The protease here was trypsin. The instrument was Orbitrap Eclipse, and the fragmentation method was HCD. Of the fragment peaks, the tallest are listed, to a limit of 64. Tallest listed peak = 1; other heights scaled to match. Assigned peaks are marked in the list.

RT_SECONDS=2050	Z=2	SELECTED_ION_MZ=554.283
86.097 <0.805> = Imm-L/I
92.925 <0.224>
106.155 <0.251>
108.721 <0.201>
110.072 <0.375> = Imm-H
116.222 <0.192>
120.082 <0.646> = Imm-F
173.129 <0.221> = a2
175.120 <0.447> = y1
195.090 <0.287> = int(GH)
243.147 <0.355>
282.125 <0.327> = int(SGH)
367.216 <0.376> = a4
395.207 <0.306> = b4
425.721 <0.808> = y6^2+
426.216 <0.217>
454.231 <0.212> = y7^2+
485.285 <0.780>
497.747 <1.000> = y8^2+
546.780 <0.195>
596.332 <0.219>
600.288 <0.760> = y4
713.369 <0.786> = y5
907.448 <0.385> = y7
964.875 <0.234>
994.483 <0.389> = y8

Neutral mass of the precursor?
First m/z − 1.00728, then × 2: 1106.551 Da.

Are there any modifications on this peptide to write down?
No modification to report.

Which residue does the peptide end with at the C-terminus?
Arginine, i.e. R.

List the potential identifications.
ISGHLDFYR 99%

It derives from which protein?
Threonine--tRNA ligase, chloroplastic/mitochondrial 2 (EMB2761, F4IFC5), residues 318 to 326 (other genes whose proteins hold it: 4).